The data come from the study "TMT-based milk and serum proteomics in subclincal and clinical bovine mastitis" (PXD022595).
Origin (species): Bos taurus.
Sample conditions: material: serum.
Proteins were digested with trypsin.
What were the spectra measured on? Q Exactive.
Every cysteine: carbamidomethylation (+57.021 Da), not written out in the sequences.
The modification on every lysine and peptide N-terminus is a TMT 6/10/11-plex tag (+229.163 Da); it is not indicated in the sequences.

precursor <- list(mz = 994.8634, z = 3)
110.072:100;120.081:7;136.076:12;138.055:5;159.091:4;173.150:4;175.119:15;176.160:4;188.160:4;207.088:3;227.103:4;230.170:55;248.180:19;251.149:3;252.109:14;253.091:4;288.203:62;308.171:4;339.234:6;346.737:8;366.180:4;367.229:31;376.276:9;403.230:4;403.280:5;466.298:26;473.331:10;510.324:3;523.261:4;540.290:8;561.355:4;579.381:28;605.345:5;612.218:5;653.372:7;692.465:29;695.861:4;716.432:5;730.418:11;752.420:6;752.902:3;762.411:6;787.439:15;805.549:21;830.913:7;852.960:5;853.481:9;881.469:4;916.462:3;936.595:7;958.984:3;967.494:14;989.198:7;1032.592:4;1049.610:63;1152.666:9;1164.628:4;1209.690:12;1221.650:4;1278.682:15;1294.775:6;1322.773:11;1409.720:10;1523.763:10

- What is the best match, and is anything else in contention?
  HVIIIMTDGLHNMGGDPVTVIHDIR
Estimated probability: 0.99
Close rivals: none

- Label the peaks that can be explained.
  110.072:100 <imm H>;120.081:7 <?>;136.076:12 <?>;138.055:5 <?>;159.091:4 <?>;173.150:4 <?>;175.119:15 <y1>;176.160:4 <?>;188.160:4 <?>;207.088:3 <?>;227.103:4 <?>;230.170:55 <cleaved tag>;248.180:19 <?>;251.149:3 <int(LH)>;252.109:14 <int(HN)>;253.091:4 <int(HD)>;288.203:62 <y2>;308.171:4 <int(GLH)>;339.234:6 <a1>;346.737:8 <b4 2+>;366.180:4 <int(IHD)>;367.229:31 <b1>;376.276:9 <?>;403.230:4 <y3>;403.280:5 <b5 2+>;466.298:26 <b2>;473.331:10 <?>;510.324:3 <int(PVTVI)>;523.261:4 <y4-NH3>;540.290:8 <y4>;561.355:4 <?>;579.381:28 <b3>;605.345:5 <b9 2+>;612.218:5 <?>;653.372:7 <y5>;692.465:29 <b4>;695.861:4 <?>;716.432:5 <?>;730.418:11 <b11 2+>;752.420:6 <?>;752.902:3 <?>;762.411:6 <?>;787.439:15 <b12 2+>;805.549:21 <b5>;830.913:7 <y15 2+>;852.960:5 <b13 2+>;853.481:9 <y7>;881.469:4 <b14 2+>;916.462:3 <?>;936.595:7 <b6>;958.984:3 <b16-NH3 2+>;967.494:14 <b16 2+>;989.198:7 <precursor-NH3 3+>;1032.592:4 <y9-NH3>;1049.610:63 <y9>;1152.666:9 <b8>;1164.628:4 <y10>;1209.690:12 <b9>;1221.650:4 <y11>;1278.682:15 <y12>;1294.775:6 <a10>;1322.773:11 <b10>;1409.720:10 <y13>;1523.763:10 <y14>

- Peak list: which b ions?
  b1, b2, b3, b4, b5, b6, b8, b9, b10, b11, b12, b13, b14 and b16.

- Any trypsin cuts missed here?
  Count: 0.